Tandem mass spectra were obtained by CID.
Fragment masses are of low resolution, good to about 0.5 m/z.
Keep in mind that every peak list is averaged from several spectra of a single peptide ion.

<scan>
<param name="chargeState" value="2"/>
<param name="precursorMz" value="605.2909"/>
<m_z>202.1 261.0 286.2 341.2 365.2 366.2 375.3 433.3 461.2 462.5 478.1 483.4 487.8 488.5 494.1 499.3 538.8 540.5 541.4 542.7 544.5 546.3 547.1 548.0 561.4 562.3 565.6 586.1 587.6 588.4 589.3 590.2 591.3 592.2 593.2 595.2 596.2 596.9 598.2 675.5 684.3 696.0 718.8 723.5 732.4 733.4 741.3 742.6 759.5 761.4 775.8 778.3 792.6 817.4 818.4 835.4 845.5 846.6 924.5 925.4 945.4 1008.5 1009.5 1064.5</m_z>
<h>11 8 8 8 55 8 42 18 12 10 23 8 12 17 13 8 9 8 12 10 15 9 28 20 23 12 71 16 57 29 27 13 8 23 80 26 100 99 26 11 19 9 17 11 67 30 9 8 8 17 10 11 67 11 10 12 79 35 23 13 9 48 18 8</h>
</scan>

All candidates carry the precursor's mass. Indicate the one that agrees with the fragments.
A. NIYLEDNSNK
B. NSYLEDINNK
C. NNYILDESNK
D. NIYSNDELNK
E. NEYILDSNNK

B
Looking at matched b and y ions, we get 3 for A, 11 for B, 5 for C, 6 for D and 6 for E.

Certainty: almost certain, 99%
Explained peaks:
b2	202.1
y2	261.0
b3	365.2
b3 isotope	366.2
y3	375.3
b4-NH3	461.2
b4	478.1
y4	488.5
p-H2O++	596.2
y6	732.4
y6 isotope	733.4
b7-H2O	817.4
b7	835.4
y7	845.5
y7 isotope	846.6
y8	1008.5
y8 isotope	1009.5